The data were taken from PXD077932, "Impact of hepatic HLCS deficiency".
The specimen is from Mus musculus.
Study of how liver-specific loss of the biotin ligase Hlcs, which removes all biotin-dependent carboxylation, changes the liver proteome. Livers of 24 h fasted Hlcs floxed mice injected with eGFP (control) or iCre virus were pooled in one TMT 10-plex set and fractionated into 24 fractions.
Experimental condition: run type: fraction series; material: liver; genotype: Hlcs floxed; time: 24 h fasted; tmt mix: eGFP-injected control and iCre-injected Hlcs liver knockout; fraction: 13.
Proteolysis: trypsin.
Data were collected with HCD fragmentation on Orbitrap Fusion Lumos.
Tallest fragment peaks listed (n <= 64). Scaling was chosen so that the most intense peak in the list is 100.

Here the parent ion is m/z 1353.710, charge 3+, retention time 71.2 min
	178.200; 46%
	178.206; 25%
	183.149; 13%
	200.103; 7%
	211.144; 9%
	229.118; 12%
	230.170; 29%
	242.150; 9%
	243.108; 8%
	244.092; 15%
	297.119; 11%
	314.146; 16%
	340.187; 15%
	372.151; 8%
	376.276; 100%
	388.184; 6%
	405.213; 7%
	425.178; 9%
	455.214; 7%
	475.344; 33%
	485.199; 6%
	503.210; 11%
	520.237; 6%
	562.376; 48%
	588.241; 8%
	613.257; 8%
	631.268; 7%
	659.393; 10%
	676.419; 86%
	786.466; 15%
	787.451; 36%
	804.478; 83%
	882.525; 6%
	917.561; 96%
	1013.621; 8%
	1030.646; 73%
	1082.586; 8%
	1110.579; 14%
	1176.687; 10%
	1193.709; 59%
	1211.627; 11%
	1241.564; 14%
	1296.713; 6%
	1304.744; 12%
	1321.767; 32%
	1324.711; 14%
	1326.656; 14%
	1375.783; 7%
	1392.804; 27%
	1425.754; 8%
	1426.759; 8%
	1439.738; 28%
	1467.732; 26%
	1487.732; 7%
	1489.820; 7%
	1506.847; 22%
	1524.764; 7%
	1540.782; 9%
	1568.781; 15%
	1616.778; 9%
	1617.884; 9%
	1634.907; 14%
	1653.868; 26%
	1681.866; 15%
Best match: IDEPLEGSEDRIITITGTQDQIQNAQYLLQNSVK[TMT6plex]
ID confidence: 99%
Modified residues: a TMT 6/10/11-plex tag on K34; Molecular formula: C172[13C]4H289N46[15N]O62; Cleavages seen: 18 of 33; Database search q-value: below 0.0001; Organism: Mus musculus
Peak labels: 376.276 is y1, 917.561 is y6, 676.419 is y4, 804.478 is y5, 1030.646 is y7, 1193.709 is y8, 562.376 is y3, 787.451 is y5-NH3, 475.344 is y2, 1321.767 is y9, 230.170 is tag ion, 1439.738 is a13, 1392.804 is y10, 1653.868 is a15, 1467.732 is b13, 1506.847 is y11, 314.146 is QNA internal, 244.092 is QD internal, 1568.781 is b14, 1681.866 is b15, 340.187 is EPL internal, 786.466 is y5-H2O, 1241.564 is b11, 1634.907 is y12, 183.149 is PL-CO internal, 229.118 is b2, 1304.744 is y9-NH3, 659.393 is y4-NH3, 1176.687 is y8-NH3, 242.150 is QI internal, 1540.782 is a14, 1617.884 is y12-NH3, 211.144 is PL internal, 243.108 is QN internal, 1013.621 is y7-NH3, 372.151 is QDQ internal, 1375.783 is y10-NH3, 200.103 is AQ internal, 1489.820 is y11-NH3, 455.214 is b4, 405.213 is QYL internal, 388.184 is TGTQ internal